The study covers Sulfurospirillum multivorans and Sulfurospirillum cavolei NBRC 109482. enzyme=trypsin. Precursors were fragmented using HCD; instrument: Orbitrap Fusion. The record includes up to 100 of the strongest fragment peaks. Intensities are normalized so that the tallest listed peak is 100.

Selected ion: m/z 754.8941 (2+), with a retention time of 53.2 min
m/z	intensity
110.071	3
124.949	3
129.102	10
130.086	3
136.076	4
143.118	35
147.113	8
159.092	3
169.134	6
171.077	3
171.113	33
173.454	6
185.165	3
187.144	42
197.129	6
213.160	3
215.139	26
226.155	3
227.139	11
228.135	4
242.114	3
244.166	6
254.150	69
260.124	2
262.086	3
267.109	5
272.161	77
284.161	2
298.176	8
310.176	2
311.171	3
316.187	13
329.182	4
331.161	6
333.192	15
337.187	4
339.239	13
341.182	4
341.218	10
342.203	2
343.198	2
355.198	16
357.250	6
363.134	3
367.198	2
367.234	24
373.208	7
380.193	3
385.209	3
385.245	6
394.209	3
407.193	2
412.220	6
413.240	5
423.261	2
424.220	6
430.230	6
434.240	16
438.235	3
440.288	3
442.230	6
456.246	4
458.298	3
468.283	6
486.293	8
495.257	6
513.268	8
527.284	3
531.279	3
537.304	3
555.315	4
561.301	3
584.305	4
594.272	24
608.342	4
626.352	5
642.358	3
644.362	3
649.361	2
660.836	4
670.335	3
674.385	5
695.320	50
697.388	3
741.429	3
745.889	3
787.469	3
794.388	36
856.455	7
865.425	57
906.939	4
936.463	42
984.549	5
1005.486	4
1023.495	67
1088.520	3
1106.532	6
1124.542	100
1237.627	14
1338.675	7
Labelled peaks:
129.102 y1-H2O
130.086 y1-NH3
143.118 a2
147.113 y1
159.092 W immonium
171.113 b2
187.144 int IT-CO
197.129 int IT-H2O
215.139 int IT
242.114 int TSA-H2O
244.166 a3
254.150 b3-H2O
260.124 int TSA
262.086 int TC(+57.02)
272.161 b3
298.176 int TIT-H2O
316.187 int TIT
329.182 int SAAV
331.161 int TSAA
333.192 y2
343.198 int AAVT
357.250 a4
363.134 int TC(+57.02)T
367.234 b4-H2O
373.208 int ITSA
385.245 b4
434.240 y3
458.298 a5
468.283 b5-H2O
486.293 b5
555.315 b6-H2O
594.272 y4
626.352 b7-H2O
644.362 b7
660.836 y12-H2O++
695.320 y5
697.388 b8-H2O
745.889 precursor-H2O++
794.388 y6
865.425 y7
936.463 y8
1005.486 y9-H2O
1023.495 y9
1106.532 y10-H2O
1124.542 y10
1237.627 y11
1338.675 y12
Peptide: GITITSAAVTC(+57.02)TWK - confident, 99%
Calculated monoisotopic mass: 1507.7705 Da
Mass error: +2.1 ppm
Share of listed intensity explained: 79%
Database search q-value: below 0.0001
From protein: Elongation factor G (fusA, A0AA86AJA1)
Species: Sulfurospirillum multivorans